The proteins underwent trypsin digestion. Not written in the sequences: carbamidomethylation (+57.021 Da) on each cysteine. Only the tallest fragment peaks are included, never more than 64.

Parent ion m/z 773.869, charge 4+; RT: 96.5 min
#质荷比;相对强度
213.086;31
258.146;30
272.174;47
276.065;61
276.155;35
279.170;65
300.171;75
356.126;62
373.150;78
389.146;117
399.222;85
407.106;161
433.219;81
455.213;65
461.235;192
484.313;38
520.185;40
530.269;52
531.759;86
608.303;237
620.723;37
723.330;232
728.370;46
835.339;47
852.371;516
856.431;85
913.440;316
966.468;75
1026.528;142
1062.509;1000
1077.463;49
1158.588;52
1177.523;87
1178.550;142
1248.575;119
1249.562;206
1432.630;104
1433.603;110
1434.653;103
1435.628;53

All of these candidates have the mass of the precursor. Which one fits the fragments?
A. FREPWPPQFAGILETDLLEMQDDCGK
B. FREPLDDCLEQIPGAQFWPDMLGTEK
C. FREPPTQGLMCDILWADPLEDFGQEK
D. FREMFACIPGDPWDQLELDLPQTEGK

Chosen: C (FREPPTQGLMCDILWADPLEDFGQEK).

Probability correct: 99%
Identified fragments: 213.086 (int(DP)) | 258.146 (y2-H2O) | 272.174 (int(LW-CO)) | 276.065 (int(CD)) | 276.155 (y2) | 300.171 (int(LW)) | 373.150 (int(WAD)) | 389.146 (int(CDI)) | 407.106 (int(MCD)) | 433.219 (b3) | 455.213 (int(DPLE)) | 461.235 (y4) | 520.185 (int(LMCD)) | 530.269 (b4) | 531.759 (y9++) | 608.303 (y5) | 723.330 (y6) | 728.370 (b6) | 835.339 (y7-NH3) | 852.371 (y7) | 856.431 (b7) | 1026.528 (b9) | 1062.509 (y9) | 1248.575 (y11) | 1432.630 (b12) | 1434.653 (y12)